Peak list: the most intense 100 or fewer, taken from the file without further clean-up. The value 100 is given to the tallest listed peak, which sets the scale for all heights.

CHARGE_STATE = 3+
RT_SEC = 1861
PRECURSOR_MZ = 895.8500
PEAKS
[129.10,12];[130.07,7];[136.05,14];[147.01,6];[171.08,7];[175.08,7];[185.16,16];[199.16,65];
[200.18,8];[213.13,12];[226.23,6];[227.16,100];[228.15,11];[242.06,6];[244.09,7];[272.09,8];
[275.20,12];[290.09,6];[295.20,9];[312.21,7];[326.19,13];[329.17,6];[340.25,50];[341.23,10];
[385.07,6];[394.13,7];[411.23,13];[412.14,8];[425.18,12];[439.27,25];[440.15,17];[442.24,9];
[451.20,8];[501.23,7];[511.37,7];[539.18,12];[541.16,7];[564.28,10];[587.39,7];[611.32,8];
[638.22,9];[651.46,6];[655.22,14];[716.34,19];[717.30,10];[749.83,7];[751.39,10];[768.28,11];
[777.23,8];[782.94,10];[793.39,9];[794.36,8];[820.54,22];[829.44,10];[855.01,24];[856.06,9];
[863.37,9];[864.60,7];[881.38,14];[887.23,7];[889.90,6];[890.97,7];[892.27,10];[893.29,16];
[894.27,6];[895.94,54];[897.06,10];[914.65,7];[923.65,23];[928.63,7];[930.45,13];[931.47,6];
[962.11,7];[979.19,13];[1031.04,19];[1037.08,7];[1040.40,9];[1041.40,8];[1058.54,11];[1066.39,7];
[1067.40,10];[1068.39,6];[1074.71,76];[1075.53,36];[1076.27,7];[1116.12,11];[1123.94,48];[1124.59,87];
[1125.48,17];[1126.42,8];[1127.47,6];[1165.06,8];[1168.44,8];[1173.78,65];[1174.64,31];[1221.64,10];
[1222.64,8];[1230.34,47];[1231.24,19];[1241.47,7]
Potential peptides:
* LLLVVSSQHPNIYYQTISQLLKK (99%)
PTMs: none; Explained intensity: 50%; Bonds covered: 15 of 22; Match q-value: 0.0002; Taxon: Drosophila melanogaster; Observed mass: 2684.528 Da
Annotation: 147.01 -> y1 +K | 275.20 -> y2 +K | 501.23 -> y4 +LL | 716.34 -> y6 +SQ | 829.44 -> y7 +I | 930.45 -> y8 +T | 1058.54 -> y9 +Q | 1221.64 -> y10 +Y | 855.01 -> y14++ | 923.65 -> y15++ +H | 1031.04 -> y17++ +SQ | 1124.59 -> y19++ +VS | 1173.78 -> y20++ +V | 782.94 -> y20+++ | 1230.34 -> y21++ +L | 820.54 -> y21+++ | 227.16 -> b2 +LL | 340.25 -> b3 +L | 439.27 -> b4 +V | 651.46 -> b12++ | 129.10 -> y1-H2O | 199.16 -> a2 | 312.21 -> a3 | 611.32 -> y10++ or y5-H2O | 1074.71 -> y18++ or b10 | 136.05 -> Imm-Y | 717.30 -> y6 isotope | 931.47 -> y8 isotope | 1222.64 -> y10 isotope

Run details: The study's record names Drosophila melanogaster and Homo sapiens. Cleaved with trypsin. Instrument for these spectra: Orbitrap Fusion. The fragment scans are low resolution (about ±0.5 m/z).